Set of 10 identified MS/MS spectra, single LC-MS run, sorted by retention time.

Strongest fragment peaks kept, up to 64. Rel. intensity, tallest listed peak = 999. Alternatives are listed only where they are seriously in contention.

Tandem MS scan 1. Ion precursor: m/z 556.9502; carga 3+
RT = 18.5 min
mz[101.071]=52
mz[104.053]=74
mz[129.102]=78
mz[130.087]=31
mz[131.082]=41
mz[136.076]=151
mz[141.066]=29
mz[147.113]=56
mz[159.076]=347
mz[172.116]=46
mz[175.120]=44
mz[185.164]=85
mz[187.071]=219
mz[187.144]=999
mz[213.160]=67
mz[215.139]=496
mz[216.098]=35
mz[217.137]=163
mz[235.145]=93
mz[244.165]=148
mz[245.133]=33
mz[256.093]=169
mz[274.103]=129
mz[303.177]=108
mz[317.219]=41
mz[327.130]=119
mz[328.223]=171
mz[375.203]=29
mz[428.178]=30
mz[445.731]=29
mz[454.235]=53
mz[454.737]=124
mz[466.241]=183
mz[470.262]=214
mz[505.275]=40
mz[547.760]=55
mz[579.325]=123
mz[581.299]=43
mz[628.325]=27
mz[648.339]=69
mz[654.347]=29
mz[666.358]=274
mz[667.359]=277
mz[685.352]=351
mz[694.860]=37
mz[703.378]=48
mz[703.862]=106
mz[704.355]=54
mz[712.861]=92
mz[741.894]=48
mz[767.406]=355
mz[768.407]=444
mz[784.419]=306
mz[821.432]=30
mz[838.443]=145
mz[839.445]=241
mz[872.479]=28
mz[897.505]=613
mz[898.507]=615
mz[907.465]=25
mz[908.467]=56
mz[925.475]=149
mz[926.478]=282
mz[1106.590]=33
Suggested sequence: MLETGQHNVNEVGLK, 0.90
PTMs: none; Formula: C70H117N21O24S; Protein's organism: Cellulophaga lytica; Observed mass: 1667.829 Da; Stretches of unproven order: M1-L2, T4-Q6, N8-V12, G13-L14
Interpreted peaks: 101.07 imm(Q), 104.05 imm(M), 129.10 y1-H2O, 130.09 y1-NH3, 147.11 y1, 217.14 a2, 245.13 b2, 317.22 y3, 505.28 y9++, 648.34 y12++, 703.86 y13-H2O++, 712.86 y13++, 872.48 y8
Likely interfering peptide: DASATSLYGAR [z=2] - 175.12 y1, 187.07 b2, 274.10 b3, 303.18 y3, 466.24 y4, 579.33 y5, 666.36 y6, 767.41 y7, 838.44 y8, 925.48 y9

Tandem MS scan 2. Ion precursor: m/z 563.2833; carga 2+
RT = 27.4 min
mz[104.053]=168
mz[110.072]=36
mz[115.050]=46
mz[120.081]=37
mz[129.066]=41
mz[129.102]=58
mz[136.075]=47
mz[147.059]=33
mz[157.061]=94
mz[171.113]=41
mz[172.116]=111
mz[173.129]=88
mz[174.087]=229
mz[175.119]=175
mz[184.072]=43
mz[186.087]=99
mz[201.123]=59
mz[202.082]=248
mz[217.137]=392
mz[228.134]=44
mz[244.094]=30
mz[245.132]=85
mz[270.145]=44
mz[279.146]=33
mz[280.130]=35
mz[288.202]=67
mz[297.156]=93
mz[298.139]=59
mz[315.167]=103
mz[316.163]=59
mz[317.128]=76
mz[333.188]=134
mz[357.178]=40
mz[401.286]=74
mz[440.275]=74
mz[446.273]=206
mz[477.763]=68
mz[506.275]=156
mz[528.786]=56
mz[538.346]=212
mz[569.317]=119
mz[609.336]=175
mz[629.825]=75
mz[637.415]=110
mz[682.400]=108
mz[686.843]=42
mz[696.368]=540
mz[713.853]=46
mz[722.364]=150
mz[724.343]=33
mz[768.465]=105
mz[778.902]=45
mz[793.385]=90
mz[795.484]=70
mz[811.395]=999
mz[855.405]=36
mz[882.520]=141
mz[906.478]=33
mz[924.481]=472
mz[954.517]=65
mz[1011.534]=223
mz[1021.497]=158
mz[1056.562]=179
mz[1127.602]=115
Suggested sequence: NSLDSYLSAR, 0.99
PTMs: none; Formula: C47H76N14O18; Protein's organism: Cellulophaga lytica; Observed mass: 1124.552 Da; Stretches of unproven order: N1-S2, S8-A9
Interpreted peaks: 136.08 imm(Y), 173.13 int(SL-CO), 174.09 a2, 175.12 y1, 184.07 b2-H2O, 201.12 int(SL), 202.08 b2, 297.16 b3-H2O, 298.14 b3-NH3, 315.17 b3, 316.16 y3-NH3, 333.19 y3, 446.27 y4, 609.34 y5, 696.37 y6, 811.40 y7, 924.48 y8

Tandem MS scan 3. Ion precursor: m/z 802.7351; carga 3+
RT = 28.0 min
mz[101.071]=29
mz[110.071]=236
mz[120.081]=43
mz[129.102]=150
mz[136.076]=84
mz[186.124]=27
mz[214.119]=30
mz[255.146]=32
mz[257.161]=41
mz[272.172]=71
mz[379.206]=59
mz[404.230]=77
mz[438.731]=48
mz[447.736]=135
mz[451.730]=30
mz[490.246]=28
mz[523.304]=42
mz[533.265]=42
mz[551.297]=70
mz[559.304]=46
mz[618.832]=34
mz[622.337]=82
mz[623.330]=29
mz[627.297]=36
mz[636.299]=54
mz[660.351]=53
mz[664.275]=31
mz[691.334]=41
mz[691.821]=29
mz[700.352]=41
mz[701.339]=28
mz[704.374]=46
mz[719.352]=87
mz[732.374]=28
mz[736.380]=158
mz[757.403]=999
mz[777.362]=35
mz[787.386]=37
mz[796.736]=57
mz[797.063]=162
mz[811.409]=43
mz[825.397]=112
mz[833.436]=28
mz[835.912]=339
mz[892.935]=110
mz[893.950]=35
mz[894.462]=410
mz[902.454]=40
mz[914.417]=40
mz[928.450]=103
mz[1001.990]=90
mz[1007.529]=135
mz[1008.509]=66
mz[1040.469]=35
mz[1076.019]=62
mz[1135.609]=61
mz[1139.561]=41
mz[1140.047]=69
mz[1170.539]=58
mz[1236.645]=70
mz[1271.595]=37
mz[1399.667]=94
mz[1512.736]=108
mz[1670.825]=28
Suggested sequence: KGAFFANPC[+71.0371]YTQIHPTC[+71.0371]IPR, 0.90
Protein's organism: Cellulophaga lytica; Observed mass: 2405.183 Da
Interpreted peaks: 101.07 imm(Q), 110.07 imm(H), 120.08 b3-H2O++, 136.08 imm(Y), 186.12 b2, 255.15 y2-NH3, 257.16 b3, 272.17 y2, 379.21 y6++, 404.23 b4, 438.73 y7-H2O++, 447.74 y7++, 523.30 a5, 551.30 b5, 559.30 y4, 618.83 y10++, 622.34 b6, 627.30 b11-H2O++, 636.30 b11++, 660.35 y5, 664.28 int(PC[+71.0371]YTQ), 691.82 b12-NH3++, 719.35 b7-NH3, 736.38 b7, 757.40 y6, 777.36 int(PC[+71.0371]YTQI), 787.39 y12++, 796.74 precursor-H2O+++, 797.06 precursor-NH3+++, 825.40 b14++, 833.44 b8, 835.91 y13++, 892.94 y14++, 894.46 y7, 928.45 y15++, 1001.99 y16++, 1135.61 y9, 1139.56 y19++, 1170.54 b10, 1236.65 y10, 1271.60 b11, 1512.74 b13, 1670.83 y13

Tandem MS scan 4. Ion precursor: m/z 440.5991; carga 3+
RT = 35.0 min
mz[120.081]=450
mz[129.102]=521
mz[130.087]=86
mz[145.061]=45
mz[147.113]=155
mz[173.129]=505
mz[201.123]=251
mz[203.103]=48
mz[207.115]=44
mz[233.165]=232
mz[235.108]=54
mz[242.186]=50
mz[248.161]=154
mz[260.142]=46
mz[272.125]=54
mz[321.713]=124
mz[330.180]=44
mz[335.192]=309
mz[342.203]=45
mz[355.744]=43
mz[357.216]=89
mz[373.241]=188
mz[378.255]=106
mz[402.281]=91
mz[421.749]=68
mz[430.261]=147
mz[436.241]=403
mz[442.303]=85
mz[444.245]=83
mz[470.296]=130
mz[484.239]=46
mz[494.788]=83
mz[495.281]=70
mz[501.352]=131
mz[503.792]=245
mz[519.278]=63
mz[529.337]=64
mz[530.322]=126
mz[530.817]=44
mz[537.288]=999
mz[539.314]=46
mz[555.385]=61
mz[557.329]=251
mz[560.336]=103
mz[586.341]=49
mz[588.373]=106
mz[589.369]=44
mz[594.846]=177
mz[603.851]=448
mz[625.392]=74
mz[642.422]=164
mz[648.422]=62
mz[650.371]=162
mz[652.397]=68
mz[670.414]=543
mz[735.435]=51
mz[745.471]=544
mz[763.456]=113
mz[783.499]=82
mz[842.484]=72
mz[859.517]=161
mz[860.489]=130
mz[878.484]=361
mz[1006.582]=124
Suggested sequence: LSLKDLLTTSTK, 0.99
PTMs: none; Formula: C58H106N14O20; Protein's organism: Cellulophaga lytica; Observed mass: 1318.775 Da; Stretches of unproven order: none
Interpreted peaks: 129.10 y1-H2O, 130.09 y1-NH3, 147.11 y1, 173.13 a2, 201.12 b2, 203.10 int(TT), 242.19 int(LK), 248.16 y2, 260.14 y5-H2O++, 335.19 y3, 342.20 int(DLL), 357.22 int(LKD), 436.24 y4, 442.30 b4, 444.25 int(SLKD), 470.30 int(LKDL), 494.79 y9-H2O++, 495.28 y9-NH3++, 503.79 y9++, 519.28 y5-H2O, 529.34 a5, 537.29 y5, 539.31 b5-H2O, 557.33 b5, 560.34 y10++, 594.85 y11-H2O++, 603.85 y11++, 642.42 a6, 650.37 y6, 652.40 b6-H2O, 670.41 b6, 763.46 y7, 783.50 b7, 878.48 y8, 1006.58 y9

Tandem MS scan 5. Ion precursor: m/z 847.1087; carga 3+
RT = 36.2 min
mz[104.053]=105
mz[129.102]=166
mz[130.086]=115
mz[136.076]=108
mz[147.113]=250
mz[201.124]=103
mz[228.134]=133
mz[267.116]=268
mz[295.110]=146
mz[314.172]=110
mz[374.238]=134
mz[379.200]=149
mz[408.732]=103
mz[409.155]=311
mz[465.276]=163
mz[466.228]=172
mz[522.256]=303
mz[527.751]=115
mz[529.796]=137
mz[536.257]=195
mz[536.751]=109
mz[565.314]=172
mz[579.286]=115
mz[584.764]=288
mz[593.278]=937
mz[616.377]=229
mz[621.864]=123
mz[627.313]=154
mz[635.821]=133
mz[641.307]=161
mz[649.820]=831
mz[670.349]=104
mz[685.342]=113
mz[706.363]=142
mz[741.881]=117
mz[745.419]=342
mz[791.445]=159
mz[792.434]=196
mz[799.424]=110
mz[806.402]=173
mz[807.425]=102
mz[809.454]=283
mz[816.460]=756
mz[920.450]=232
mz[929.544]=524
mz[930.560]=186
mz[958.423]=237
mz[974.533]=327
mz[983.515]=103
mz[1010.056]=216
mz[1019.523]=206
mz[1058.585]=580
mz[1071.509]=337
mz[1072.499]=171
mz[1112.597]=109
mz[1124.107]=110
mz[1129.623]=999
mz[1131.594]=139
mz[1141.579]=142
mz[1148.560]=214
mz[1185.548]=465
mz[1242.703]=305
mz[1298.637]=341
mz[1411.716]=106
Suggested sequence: IGNNPVTIPEGVTVEVNDNVVTMK, 0.90
PTMs: none; Formula: C109H183N29O38S; Protein's organism: Cellulophaga lytica; Observed mass: 2538.304 Da; Stretches of unproven order: I1-I8, P9-V14, D18-V21, T22-M23
Interpreted peaks: 104.05 imm(M), 129.10 y1-H2O, 130.09 y1-NH3, 147.11 y1, 379.20 y3, 791.45 b8-H2O, 792.43 b8-NH3, 806.40 y7, 809.45 b8, 920.45 y8, 1019.52 y9, 1148.56 y10

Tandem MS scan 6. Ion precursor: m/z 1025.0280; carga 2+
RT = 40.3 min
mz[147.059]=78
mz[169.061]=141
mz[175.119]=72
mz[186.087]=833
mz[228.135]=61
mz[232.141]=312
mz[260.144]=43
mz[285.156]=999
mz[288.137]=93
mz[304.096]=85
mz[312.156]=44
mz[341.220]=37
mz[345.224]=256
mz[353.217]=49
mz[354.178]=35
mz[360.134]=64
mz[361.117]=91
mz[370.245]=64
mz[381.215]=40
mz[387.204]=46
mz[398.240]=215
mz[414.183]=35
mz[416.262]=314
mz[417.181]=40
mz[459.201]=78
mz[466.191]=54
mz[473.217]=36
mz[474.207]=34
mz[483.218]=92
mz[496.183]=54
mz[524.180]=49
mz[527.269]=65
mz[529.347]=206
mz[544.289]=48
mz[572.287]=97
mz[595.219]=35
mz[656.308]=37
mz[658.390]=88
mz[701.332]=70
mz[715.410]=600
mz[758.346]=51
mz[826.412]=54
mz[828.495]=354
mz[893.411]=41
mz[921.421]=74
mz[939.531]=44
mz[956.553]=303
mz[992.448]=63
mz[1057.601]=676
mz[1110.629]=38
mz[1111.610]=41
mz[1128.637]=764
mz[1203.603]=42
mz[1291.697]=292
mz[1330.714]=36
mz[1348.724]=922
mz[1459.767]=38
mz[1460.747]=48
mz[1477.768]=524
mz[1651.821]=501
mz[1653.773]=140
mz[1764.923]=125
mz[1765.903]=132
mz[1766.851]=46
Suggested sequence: GQVLC[+71.0371]EGYATQLGELALGR, 0.90
Protein's organism: Cellulophaga lytica; Observed mass: 2048.041 Da
Interpreted peaks: 169.06 b2-NH3, 175.12 y1, 186.09 b2, 228.14 int(QV), 232.14 y2, 260.14 int(LC[+71.0371]-CO), 285.16 b3, 288.14 int(LC[+71.0371]), 304.10 int(C[+71.0371]E), 341.22 int(QVL), 345.22 y3, 361.12 int(C[+71.0371]EG), 370.25 a4, 381.22 b4-NH3, 387.20 int(VLC[+71.0371]), 398.24 b4, 416.26 y4, 417.18 int(LC[+71.0371]E), 524.18 int(C[+71.0371]EGY), 529.35 y5, 544.29 a5, 572.29 b5, 658.39 y6, 701.33 b6, 715.41 y7, 758.35 b7, 826.41 y15++, 828.50 y8, 921.42 b8, 939.53 y9-NH3, 956.55 y9, 992.45 b9, 1057.60 y10, 1110.63 y11-H2O, 1111.61 y11-NH3, 1128.64 y11, 1291.70 y12, 1330.71 y13-H2O, 1348.72 y13, 1459.77 y14-H2O, 1460.75 y14-NH3, 1477.77 y14, 1651.82 y15

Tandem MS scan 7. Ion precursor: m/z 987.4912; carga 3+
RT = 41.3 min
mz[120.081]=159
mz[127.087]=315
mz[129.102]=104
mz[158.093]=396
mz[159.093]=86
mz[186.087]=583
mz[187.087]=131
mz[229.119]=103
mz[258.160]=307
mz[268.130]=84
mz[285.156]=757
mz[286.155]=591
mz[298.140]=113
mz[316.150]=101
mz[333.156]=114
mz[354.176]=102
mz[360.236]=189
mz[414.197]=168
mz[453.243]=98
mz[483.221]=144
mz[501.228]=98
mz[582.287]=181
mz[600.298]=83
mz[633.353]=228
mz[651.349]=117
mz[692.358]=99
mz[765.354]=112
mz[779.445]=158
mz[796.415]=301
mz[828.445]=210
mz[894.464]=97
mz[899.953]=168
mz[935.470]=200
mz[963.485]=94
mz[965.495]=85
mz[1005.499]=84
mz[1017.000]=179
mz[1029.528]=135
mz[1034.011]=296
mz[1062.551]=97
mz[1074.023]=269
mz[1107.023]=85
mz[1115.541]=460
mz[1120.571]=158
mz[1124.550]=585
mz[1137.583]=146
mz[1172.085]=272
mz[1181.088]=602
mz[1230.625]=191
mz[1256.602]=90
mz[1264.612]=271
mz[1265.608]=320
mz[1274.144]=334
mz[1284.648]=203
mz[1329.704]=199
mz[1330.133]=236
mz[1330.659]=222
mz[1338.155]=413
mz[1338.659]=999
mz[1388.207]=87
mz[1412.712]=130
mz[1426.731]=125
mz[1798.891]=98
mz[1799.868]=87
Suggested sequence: NAVESVLTNYAGSELQFNNIYC[+71.0371]VGRK, 0.90
Protein's organism: Cellulophaga lytica; Observed mass: 2959.452 Da
Interpreted peaks: 120.08 imm(F), 129.10 y1-H2O, 158.09 a2, 186.09 b2, 229.12 int(VE), 268.13 b3-NH3, 285.16 b3, 298.14 int(VES-H2O), 316.15 int(VES), 360.24 y3, 414.20 b4, 483.22 b5-H2O, 501.23 b5, 582.29 b6-H2O, 600.30 b6, 633.35 y5, 796.42 y6, 899.95 y15++, 935.47 y16++, 1017.00 y17++, 1074.02 y18++, 1115.54 y19-H2O++, 1124.55 y19++, 1137.58 y9, 1172.09 y20-H2O++, 1181.09 y20++, 1230.63 y21++, 1274.14 y22++, 1284.65 y10, 1330.13 y23-NH3++, 1338.66 y23++, 1388.21 y24++, 1412.71 y11, 1798.89 y15

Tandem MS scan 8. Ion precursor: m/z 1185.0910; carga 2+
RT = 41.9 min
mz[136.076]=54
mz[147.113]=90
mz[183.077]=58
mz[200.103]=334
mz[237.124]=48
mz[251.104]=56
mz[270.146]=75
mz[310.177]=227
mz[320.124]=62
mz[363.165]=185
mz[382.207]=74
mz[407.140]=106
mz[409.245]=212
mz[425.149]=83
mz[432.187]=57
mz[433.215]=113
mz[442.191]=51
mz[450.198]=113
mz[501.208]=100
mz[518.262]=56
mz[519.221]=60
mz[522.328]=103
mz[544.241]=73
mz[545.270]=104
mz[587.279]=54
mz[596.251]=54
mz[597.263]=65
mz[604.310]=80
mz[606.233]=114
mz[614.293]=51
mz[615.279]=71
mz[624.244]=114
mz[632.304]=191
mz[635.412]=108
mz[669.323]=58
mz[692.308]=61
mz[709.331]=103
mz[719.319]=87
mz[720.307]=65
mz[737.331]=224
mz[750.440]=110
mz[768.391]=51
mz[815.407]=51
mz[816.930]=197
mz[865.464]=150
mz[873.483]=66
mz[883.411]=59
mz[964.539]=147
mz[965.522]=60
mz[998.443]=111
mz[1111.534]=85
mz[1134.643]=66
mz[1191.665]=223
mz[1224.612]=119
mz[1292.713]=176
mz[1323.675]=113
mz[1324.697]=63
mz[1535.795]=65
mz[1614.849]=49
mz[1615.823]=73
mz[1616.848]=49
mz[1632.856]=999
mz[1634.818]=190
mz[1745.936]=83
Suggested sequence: AQYSC[+71.0371]LPNETGGIVDDLIVYK, 0.90
Protein's organism: Cellulophaga lytica; Observed mass: 2368.167 Da
Interpreted peaks: 136.08 imm(Y), 147.11 y1, 183.08 b2-NH3, 200.10 b2, 251.10 int(YS), 310.18 y2, 363.17 b3, 407.14 int(YSC[+71.0371]-H2O), 409.25 y3, 425.15 int(YSC[+71.0371]), 432.19 b4-H2O, 442.19 int(PNET), 450.20 b4, 522.33 y4, 596.25 a5, 606.23 b5-H2O, 624.24 b5, 635.41 y5, 709.33 a6, 719.32 b6-H2O, 720.31 b6-NH3, 737.33 b6, 750.44 y6, 816.93 y15++, 865.46 y7, 964.54 y8, 1134.64 y10, 1191.67 y11, 1292.71 y12, 1535.80 y14, 1614.85 y15-H2O, 1615.82 y15-NH3, 1632.86 y15, 1745.94 y16

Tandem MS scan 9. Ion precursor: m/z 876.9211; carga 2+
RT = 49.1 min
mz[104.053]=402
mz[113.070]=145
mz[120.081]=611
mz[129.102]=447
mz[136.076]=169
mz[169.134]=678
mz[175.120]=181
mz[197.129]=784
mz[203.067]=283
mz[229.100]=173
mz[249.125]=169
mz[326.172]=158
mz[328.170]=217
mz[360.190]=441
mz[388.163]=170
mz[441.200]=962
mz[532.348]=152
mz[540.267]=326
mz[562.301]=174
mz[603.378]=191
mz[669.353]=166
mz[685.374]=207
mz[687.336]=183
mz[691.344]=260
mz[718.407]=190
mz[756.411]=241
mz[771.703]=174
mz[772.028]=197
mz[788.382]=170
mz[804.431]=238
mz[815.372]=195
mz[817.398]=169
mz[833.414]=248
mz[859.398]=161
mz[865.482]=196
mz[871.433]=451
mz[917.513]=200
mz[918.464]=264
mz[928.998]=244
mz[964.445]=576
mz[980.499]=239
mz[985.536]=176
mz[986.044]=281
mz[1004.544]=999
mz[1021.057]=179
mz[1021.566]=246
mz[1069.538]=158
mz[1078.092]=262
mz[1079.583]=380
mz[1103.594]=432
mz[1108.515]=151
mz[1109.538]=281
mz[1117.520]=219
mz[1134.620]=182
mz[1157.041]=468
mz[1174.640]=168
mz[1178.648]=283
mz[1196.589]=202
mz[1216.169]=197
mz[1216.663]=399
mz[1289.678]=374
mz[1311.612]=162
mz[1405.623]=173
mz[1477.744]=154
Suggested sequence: GMSGMDAVSLLENMGIK, 0.99
PTMs: none; Formula: C72H125N19O25S3; Protein's organism: Cellulophaga lytica; Observed mass: 1751.828 Da; Stretches of unproven order: G1-S3, G4-M5, A7-V8, N13-K17
Interpreted peaks: 104.05 imm(M), 129.10 y1-H2O, 562.30 y5, 691.34 y6, 804.43 y7, 917.51 y8, 1004.54 y9, 1174.64 y11, 1289.68 y12, 1477.74 y14

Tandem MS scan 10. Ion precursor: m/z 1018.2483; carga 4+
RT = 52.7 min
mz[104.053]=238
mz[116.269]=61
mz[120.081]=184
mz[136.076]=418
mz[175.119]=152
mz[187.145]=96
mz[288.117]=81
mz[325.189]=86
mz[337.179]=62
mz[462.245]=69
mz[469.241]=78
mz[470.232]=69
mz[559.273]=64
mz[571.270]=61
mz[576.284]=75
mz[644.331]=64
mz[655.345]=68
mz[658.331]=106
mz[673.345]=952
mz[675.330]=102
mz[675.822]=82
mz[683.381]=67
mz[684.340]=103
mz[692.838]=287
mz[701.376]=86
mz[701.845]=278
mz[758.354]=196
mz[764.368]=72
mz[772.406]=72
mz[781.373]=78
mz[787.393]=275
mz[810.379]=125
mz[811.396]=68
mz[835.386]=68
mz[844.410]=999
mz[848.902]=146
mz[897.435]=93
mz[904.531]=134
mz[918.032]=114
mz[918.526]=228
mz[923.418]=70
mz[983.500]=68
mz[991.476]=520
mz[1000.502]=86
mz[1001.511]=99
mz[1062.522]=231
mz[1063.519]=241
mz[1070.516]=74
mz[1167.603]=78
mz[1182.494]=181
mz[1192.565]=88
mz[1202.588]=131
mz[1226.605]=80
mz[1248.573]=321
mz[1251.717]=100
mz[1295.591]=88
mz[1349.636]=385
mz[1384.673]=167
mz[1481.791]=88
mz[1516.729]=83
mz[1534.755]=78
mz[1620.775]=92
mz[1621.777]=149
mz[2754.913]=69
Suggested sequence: TLNGTTINNASDLSMYLLENANVATVTGEAFGNPNC[+71.0371]IR, 0.90
Protein's organism: Cellulophaga lytica; Observed mass: 4068.964 Da
Interpreted peaks: 104.05 imm(M), 120.08 imm(F), 136.08 imm(Y), 175.12 y1, 187.15 a2, 288.12 int(TGE), 337.18 y5++, 462.25 y3, 469.24 b5-H2O, 470.23 b5-NH3, 559.27 y4-NH3, 571.27 b6-NH3, 576.28 y4, 673.35 y5, 675.33 y12++, 683.38 b7-H2O, 701.38 b7, 787.39 y6, 844.41 y7, 991.48 y8, 1000.50 b10, 1001.51 b10 iso1, 1062.52 y9, 1063.52 y9 iso1, 1070.52 b11-NH3, 1202.59 b12, 1248.57 y11, 1349.64 y12, 1384.67 b14-H2O, 1620.78 y15, 1621.78 y15 iso1

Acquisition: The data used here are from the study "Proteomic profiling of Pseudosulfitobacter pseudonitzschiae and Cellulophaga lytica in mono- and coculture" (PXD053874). The study covers Cellulophaga lytica and Pseudosulfitobacter pseudonitzschiae. The study examines how coculture on agar affects the proteomes of the marine bacteria Pseudosulfitobacter pseudonitzschiae SW and Cellulophaga lytica PlyA2, which interact through microbial hitchhiking. Monocultures of each strain and cocultures were grown on rich marine agar, with four biological replicate plates per condition, and analysed by label-free shotgun proteomics. Recorded for this sample: material: cells from agar colonies; medium: RMAR agar (1.2% agar). The digesting enzyme was trypsin. The instrument was Orbitrap Exploris 480, and the fragmentation method was HCD.